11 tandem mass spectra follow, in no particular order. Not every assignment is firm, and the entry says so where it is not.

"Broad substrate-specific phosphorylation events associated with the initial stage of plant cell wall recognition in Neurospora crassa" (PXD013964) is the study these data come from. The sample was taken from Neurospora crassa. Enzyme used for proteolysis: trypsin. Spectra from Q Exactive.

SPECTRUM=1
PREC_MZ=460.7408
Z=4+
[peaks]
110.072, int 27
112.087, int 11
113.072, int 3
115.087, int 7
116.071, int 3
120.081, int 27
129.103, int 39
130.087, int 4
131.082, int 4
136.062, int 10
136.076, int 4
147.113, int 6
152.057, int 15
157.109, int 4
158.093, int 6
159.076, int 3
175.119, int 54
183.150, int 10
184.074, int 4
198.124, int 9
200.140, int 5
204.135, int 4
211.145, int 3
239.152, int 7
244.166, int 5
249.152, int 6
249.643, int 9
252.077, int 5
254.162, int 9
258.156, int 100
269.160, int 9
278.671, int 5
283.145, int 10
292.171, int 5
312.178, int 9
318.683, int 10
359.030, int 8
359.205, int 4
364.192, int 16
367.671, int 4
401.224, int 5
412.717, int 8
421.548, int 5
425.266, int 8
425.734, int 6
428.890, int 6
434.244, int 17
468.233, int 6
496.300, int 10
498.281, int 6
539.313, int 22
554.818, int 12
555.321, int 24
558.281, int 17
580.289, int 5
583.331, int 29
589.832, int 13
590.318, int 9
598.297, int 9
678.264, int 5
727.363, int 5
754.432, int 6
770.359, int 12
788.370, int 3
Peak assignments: y1 +R at 175.12 | b2 +KY at 292.17 | b11++ at 590.32 | y1-H2O at 157.11 | y1-NH3 at 158.09 | imm R-NH3 at 112.09 | imm F at 120.08 | imm Y at 136.08
Leading candidate: KYPGPFLAGFTNWWR, 0.60 / none of these, 0.40

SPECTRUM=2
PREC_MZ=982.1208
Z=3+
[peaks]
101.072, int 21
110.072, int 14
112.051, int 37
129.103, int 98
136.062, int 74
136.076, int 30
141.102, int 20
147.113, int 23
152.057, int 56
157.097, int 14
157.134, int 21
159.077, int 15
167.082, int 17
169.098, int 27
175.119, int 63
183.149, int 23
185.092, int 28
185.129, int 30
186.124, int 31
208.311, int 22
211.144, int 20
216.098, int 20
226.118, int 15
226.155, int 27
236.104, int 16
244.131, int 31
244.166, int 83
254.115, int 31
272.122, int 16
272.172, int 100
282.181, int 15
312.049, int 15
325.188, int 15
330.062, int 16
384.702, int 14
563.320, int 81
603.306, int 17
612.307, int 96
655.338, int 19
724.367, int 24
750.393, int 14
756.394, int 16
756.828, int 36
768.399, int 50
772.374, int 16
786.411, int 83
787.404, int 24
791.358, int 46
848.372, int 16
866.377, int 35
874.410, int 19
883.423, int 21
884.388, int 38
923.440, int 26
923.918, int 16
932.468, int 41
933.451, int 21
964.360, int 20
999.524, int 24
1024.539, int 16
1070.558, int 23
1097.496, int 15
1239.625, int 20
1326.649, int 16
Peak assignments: y1 +R at 175.12 | y8 at 884.39 | y11 +GGV at 1097.50 | b2 +KP at 226.16 | b9 at 1024.54 | b11 +SQ at 1239.63 | b12 +S at 1326.65 | y8-H3PO4 at 786.41 | y8-H2O at 866.38 | y11-H3PO4 at 999.52 | y12-H3PO4 at 1070.56 | b6-NH3++ at 325.19 | b19-H3PO4++ at 932.47 | int(SPS-H2O) at 254.12 | int(SPS) at 272.12 | int(PLA) at 282.18 | imm Q at 101.07
Leading candidate: KPLAQQQETSQSPSS(ph)VAGGVPLS(ph)GTSSR, 0.25 / KPLAQQQETSQSPS(ph)SVAGGVPLS(ph)GTSSR, 0.15 / KPLAQQQETSQS(ph)PSSVAGGVPLS(ph)GTSSR, 0.10 / KPLAQQQETSQSPSS(ph)VAGGVPLSGT(ph)SSR, 0.10 / none of these, 0.40
The site of the modification is ambiguous.

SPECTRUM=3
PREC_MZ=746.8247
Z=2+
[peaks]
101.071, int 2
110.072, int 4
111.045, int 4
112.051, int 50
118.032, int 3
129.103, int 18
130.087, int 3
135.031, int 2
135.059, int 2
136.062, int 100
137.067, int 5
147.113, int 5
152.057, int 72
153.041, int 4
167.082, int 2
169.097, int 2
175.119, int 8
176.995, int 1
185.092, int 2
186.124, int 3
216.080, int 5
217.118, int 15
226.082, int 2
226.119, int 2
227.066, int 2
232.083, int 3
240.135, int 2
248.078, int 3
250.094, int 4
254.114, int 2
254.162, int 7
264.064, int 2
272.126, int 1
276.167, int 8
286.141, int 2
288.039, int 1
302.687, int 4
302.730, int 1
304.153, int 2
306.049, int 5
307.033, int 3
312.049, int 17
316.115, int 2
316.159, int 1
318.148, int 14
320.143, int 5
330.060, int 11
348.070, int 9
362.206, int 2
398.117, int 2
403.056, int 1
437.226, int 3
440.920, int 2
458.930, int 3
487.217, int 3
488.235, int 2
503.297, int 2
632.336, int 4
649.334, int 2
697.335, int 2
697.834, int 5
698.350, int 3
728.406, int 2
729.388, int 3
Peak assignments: y1 +K at 147.11 | y3 +SQ at 362.21 | b2 +KG at 186.12 | y1-H2O at 129.10 | y1-NH3 at 130.09 | b2-NH3 at 169.10 | b7-H3PO4++ at 316.16 | prec-H3PO4++ at 697.83 | imm Q at 101.07
Leading candidate: KGSTSTS(ph)AAEMSQK, 0.25 / KGSTS(ph)TSAAEMSQK, 0.20 / KGS(ph)TSTSAAEMSQK, 0.15 / KGST(ph)STSAAEMSQK, 0.15 / none of these, 0.25
The site of the modification is ambiguous.

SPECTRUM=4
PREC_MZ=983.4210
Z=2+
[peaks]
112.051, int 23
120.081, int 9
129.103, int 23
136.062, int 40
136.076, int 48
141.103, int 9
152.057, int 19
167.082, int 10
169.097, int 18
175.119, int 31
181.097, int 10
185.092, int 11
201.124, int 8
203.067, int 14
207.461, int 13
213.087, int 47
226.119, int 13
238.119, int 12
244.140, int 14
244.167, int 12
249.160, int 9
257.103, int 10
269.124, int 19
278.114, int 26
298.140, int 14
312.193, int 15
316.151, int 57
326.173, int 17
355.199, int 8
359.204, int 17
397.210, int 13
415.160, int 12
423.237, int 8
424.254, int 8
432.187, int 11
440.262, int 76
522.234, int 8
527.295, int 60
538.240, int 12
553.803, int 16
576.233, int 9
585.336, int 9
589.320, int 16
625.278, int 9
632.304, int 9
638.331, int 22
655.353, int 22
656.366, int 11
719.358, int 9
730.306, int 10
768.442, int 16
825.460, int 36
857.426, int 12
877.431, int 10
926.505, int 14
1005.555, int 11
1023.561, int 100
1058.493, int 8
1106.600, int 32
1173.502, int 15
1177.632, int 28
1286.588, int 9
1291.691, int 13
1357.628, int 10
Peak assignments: y1 +R at 175.12 | y4 +PVS(ph) at 538.24 | y5 +S at 625.28 | b2 +SD at 203.07 | b3 +I at 316.15 | y2-H3PO4 at 244.14 | y4-H3PO4 at 440.26 | y5-H3PO4 at 527.30 | y6-H3PO4 at 655.35 | y7-H3PO4 at 768.44 | y8-H3PO4 at 825.46 | y9-H3PO4 at 926.51 | y10-H3PO4 at 1023.56 | b3-H2O at 298.14 | b5-NH3 at 576.23 | int(SP-H2O) at 167.08 | int(SP) at 185.09 | int(YN) at 278.11 | imm Y at 136.08
Leading candidate: SDIYNAT(ph)PTGLQSPVS(ph)R, 0.99
Error: -0.4 ppm

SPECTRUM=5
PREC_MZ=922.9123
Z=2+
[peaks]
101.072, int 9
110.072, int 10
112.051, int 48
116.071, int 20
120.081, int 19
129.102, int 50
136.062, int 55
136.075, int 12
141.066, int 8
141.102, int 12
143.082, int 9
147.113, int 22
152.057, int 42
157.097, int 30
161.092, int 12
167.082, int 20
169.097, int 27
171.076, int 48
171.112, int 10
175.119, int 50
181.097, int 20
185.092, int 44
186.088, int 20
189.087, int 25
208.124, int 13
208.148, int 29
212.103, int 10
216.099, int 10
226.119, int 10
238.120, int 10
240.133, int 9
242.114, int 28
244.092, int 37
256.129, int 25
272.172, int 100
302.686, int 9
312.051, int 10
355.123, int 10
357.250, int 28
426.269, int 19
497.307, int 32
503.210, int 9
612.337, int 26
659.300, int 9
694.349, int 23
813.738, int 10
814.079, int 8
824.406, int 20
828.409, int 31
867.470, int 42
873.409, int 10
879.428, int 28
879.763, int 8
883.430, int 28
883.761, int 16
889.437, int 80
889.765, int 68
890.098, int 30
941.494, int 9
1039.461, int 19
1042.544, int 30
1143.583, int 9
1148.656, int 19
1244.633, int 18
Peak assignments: y1 +K at 147.11 | y3 +PI at 357.25 | b2 +ST at 189.09 | b5 +ANE at 503.21 | y1-H2O at 129.10 | y4-H3PO4 at 426.27 | y5-H3PO4 at 497.31 | y6-H3PO4 at 612.34 | y8-H3PO4 at 828.41 | y9-H3PO4 at 941.49 | y10-H3PO4 at 1042.54 | y11-H3PO4 at 1143.58 | y12-H3PO4 at 1244.63 | b2-H2O at 171.08 | b3-H2O at 242.11 | a2 at 161.09
Leading candidate: STANETTTLTDDAS(ph)PIK, 0.99
Error: +0.7 ppm

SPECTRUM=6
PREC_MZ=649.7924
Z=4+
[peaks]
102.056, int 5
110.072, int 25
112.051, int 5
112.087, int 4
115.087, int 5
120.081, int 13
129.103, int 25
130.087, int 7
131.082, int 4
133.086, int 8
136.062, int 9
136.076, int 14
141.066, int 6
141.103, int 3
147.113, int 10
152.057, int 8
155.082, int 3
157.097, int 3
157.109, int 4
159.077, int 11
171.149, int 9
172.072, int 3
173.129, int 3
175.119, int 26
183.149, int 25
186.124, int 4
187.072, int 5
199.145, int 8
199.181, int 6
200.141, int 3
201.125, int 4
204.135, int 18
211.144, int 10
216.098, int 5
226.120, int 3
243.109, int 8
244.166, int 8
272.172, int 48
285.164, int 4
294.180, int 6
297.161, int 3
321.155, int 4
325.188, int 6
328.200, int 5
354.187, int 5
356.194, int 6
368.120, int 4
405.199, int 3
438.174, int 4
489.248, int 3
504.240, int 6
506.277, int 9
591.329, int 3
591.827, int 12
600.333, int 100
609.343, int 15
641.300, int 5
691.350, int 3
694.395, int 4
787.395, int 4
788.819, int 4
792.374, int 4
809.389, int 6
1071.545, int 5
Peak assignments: y1 +K at 147.11 | y2 +G at 204.14 | y6 at 504.24 | y7 +H at 641.30 | y7++ at 321.16 | y9 +PA at 809.39 | y9++ at 405.20 | b2 +GE at 187.07 | y1-H2O at 129.10 | y1-NH3 at 130.09 | y2-H2O at 186.12 | y9-NH3 at 792.37 | a2 at 159.08 | imm E at 102.06 | imm H at 110.07
Leading candidate: GEPLNTNGVNGEHLSTS(ph)PAHGGADGK, 0.35 / GEPLNTNGVNGEHLS(ph)TSPAHGGADGK, 0.10 / GEPLNTNGVNGEHLST(ph)SPAHGGADGK, 0.05 / none of these, 0.50
The site of the modification is ambiguous.

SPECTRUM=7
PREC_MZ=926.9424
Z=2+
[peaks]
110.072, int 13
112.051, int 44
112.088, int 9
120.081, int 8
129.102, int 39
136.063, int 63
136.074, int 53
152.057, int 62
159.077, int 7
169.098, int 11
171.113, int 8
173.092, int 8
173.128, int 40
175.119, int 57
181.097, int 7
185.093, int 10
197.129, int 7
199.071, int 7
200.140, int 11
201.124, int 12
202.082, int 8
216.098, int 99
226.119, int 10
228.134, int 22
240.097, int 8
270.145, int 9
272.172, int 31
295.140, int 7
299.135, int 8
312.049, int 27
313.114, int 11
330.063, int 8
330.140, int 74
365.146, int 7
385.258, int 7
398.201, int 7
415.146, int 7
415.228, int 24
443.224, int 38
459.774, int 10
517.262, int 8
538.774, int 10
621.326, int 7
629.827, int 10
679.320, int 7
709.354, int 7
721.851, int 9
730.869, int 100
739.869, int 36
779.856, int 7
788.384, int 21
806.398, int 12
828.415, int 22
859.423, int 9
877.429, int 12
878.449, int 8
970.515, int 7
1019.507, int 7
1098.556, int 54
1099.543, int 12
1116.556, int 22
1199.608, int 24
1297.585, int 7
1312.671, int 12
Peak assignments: y1 +R at 175.12 | y7 at 709.35 | y8 +P at 806.40 | y9 +A at 877.43 | y11 +AA at 1019.51 | y12 +P at 1116.56 | y13 +T(ph) at 1297.59 | b2 +TN at 216.10 | b3 +N at 330.14 | b4 +I at 443.22 | y8-H2O at 788.38 | y9-H2O at 859.42 | y12-H2O at 1098.56 | y12-NH3 at 1099.54 | y13-H3PO4 at 1199.61 | y14-H3PO4 at 1312.67 | b2-NH3 at 199.07 | b3-NH3 at 313.11 | a4 at 415.23 | imm R-NH3 at 112.09
Leading candidate: TNNIIT(ph)PAAAPVSSSSSR, 0.99
Error: -1.4 ppm

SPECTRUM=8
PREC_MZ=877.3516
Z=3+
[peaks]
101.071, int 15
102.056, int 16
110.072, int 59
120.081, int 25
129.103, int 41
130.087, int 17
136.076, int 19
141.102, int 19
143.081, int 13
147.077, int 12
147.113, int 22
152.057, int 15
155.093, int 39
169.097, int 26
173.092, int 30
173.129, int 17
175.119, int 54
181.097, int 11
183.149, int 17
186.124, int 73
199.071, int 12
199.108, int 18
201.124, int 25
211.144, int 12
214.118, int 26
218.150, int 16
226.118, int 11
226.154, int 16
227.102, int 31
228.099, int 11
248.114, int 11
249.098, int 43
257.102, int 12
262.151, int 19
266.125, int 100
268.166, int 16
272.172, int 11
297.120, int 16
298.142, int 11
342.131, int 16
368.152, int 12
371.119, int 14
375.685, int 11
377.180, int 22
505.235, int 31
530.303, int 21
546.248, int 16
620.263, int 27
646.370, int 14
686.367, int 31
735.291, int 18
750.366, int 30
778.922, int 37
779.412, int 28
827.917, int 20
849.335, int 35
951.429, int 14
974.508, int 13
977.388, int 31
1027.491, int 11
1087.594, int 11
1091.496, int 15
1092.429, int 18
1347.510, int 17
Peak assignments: y1 +R at 175.12 | y3 +SD at 377.18 | y4 +Q at 505.24 | y5 +D at 620.26 | y6 +D at 735.29 | y6++ at 368.15 | y7 +N at 849.34 | y9 +GA at 977.39 | y10 +D at 1092.43 | b2 +HQ at 266.13 | b6 at 646.37 | y13-H3PO4 at 1347.51 | b2-H2O at 248.11 | b2-NH3 at 249.10 | b10-H3PO4 at 974.51 | b11-H3PO4 at 1087.59 | int(PLG) at 268.17 | imm Q at 101.07 | imm E at 102.06 | imm H at 110.07
Leading candidate: HQPLGLS(ph)TASIGS(ph)EDGANDDQSDR, 0.50 / HQPLGLST(ph)ASIGS(ph)EDGANDDQSDR, 0.30 / HQPLGLSTAS(ph)IGS(ph)EDGANDDQSDR, 0.20
The site of the modification is ambiguous.

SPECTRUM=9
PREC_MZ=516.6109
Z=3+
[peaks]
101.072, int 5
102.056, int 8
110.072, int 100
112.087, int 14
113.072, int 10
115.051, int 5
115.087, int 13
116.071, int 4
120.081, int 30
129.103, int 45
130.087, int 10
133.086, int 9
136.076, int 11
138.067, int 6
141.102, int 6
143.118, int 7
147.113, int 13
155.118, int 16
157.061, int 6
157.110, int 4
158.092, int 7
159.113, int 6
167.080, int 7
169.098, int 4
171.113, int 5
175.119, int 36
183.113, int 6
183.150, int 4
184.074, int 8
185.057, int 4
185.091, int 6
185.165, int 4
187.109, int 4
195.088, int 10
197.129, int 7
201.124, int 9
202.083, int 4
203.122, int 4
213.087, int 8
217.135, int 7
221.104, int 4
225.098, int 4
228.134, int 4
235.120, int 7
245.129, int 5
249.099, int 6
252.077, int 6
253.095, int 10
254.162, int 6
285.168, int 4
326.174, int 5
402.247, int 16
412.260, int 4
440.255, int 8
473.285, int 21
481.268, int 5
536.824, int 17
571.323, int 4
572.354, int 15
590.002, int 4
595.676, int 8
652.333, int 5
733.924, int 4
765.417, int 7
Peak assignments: y1 +R at 175.12 | y4 +GIG at 402.25 | y5 +A at 473.29 | y6 +V at 572.35 | b2 +SL at 201.12 | y1-H2O at 157.11 | y1-NH3 at 158.09 | b2-H2O at 183.11 | b5-H3PO4 at 440.26 | b7-H3PO4 at 652.33 | b8-H3PO4 at 765.42 | imm R-NH3 at 112.09
Leading candidate: SLS(ph)GLPDILVAGIGR, 0.70 / S(ph)LSGLPDILVAGIGR, 0.30
The site of the modification is ambiguous.

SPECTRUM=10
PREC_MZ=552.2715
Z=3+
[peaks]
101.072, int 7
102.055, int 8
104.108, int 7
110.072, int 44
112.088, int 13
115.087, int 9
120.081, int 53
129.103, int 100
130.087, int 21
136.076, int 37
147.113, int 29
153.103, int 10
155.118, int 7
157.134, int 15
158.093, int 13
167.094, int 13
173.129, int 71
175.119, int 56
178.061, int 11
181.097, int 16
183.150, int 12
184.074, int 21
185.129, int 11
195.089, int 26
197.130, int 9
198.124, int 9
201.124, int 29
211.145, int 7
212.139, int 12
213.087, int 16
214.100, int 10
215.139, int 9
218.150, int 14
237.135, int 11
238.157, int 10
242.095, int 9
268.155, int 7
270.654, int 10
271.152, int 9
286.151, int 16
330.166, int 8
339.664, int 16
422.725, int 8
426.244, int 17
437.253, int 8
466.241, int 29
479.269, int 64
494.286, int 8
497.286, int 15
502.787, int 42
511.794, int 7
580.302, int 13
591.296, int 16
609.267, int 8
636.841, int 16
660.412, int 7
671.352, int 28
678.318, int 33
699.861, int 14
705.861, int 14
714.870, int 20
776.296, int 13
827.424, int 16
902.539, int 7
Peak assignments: y1 +R at 175.12 | y5 at 591.30 | y7++ +PR at 422.73 | y8++ +L at 479.27 | y10++ +SD at 580.30 | y11++ +L at 636.84 | y1-NH3 at 158.09 | y7-NH3 at 827.42 | y12-H3PO4++ at 671.35 | y13-H3PO4++ at 714.87 | b2-H2O at 198.12 | imm R-NH3 at 112.09
Leading candidate: KSS(ph)LSDLPRPSMTR, 0.90 / KS(ph)SLSDLPRPSMTR, 0.10
The site of the modification is ambiguous.
Error: +1.0 ppm

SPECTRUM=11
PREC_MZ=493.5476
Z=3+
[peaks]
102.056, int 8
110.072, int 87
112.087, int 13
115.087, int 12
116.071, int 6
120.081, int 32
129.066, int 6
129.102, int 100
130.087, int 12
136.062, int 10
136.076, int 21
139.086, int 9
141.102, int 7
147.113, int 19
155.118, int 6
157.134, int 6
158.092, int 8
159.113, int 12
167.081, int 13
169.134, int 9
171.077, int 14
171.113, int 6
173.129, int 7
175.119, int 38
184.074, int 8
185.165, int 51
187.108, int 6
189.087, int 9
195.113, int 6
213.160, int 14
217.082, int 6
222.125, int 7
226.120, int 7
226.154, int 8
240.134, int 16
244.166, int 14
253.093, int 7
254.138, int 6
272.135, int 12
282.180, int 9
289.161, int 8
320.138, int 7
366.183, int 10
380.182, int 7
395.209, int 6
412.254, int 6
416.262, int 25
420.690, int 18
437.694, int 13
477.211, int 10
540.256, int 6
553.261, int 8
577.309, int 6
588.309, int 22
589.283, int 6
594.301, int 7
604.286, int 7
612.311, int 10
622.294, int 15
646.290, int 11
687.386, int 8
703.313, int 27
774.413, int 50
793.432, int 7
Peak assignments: y1 +R at 175.12 | y3 +GG at 289.16 | y8 at 646.29 | y9 +G at 703.31 | y10++ +H at 420.69 | b5++ at 320.14 | y1-NH3 at 158.09 | y3-NH3 at 272.14 | b2-H2O at 240.13 | a1 at 102.06 | imm H at 110.07 | imm R-NH3 at 112.09
Leading candidate: EKTS(ph)IHGGGGGEGGR, 0.50 / EKT(ph)SIHGGGGGEGGR, 0.40
The site of the modification is ambiguous.